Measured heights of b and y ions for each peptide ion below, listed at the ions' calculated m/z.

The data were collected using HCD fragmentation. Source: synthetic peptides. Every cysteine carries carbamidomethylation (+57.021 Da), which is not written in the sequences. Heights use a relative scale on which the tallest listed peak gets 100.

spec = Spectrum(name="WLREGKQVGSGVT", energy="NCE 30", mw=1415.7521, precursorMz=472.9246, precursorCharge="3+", peak_list={120.066: (100, "y1"), 599.820: (36, "b11^2+"), 649.354: (16, "b12^2+"), 499.283: (9, "b8^2+"), 898.489: (9, "b7"), 770.431: (8, "b6"), 449.748: (7, "b7^2+"), 456.272: (7, "b3"), 585.314: (6, "b4"), 527.793: (5, "b9^2+"), 571.309: (5, "b10^2+"), 642.336: (5, "b5"), 300.171: (4, "b2"), 997.558: (4, "b8"), 219.134: (3, "y2"), 519.277: (3, "y6"), 615.844: (3, "y12^2+"), 1054.579: (3, "b9"), 385.719: (2, "b6^2+"), 559.302: (2, "y11^2+"), 388.219: (1, "y8^2+"), 1198.633: (1, "b11")})

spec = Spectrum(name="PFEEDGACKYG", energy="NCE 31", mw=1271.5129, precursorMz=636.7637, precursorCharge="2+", peak_list={245.128: (100, "b2"), 374.171: (72, "b3"), 1028.399: (59, "y9"), 618.241: (43, "b5"), 1175.467: (43, "y10"), 503.214: (42, "b4"), 239.103: (41, "y2"), 367.198: (40, "y3"), 899.356: (36, "y8"), 527.228: (35, "y4"), 655.287: (35, "y6"), 770.314: (32, "y7"), 746.299: (30, "b7"), 906.330: (21, "b8"), 599.248: (17, "b10^2+"), 1034.425: (17, "b9"), 675.262: (10, "b6"), 598.265: (6, "y5")})

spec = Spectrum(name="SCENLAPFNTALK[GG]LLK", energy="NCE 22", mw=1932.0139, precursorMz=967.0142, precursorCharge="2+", peak_list={1258.752: (100, "y10"), 675.277: (39, "b6"), 1329.789: (31, "y11"), 604.240: (21, "b5"), 491.155: (7, "b4"), 843.483: (6, "y14^2+"), 1442.873: (4, "y12"), 377.113: (3, "b3"), 778.962: (3, "y13^2+"), 900.588: (3, "y7"), 1014.631: (3, "y8"), 248.070: (2, "b2"), 260.197: (2, "y2"), 373.281: (2, "y3"), 629.880: (2, "y10^2+"), 665.398: (2, "y11^2+")})

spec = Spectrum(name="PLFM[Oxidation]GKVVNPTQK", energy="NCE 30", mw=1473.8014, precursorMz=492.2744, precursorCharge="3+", peak_list={632.840: (100, "y11^2+"), 473.272: (78, "y4"), 211.144: (60, "b2"), 689.382: (52, "y12^2+"), 587.315: (51, "y5"), 686.383: (42, "y6"), 559.305: (34, "y10^2+"), 147.113: (29, "y1"), 690.364: (25, "b6"), 785.452: (23, "y7"), 395.220: (22, "b7^2+"), 275.171: (20, "y2"), 358.213: (15, "b3"), 485.788: (14, "y9^2+"), 501.776: (14, "b9^2+"), 970.568: (14, "y9"), 505.248: (11, "b4"), 345.686: (9, "b6^2+"), 376.219: (9, "y3"), 444.754: (9, "b8^2+"), 789.433: (9, "b7"), 237.140: (8, "y4^2+"), 562.269: (8, "b5"), 550.302: (6, "b10^2+"), 888.501: (5, "b8"), 1002.544: (5, "b9"), 457.277: (3, "y8^2+"), 294.161: (2, "y5^2+"), 664.855: (2, "b12^2+"), 913.547: (2, "y8")})

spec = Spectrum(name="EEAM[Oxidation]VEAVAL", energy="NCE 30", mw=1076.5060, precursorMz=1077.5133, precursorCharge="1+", peak_list={477.165: (100, "b4"), 776.313: (74, "b7"), 576.233: (72, "b5"), 330.130: (44, "b3"), 946.419: (44, "b9"), 705.276: (40, "b6"), 875.382: (18, "b8"), 259.092: (10, "b2")})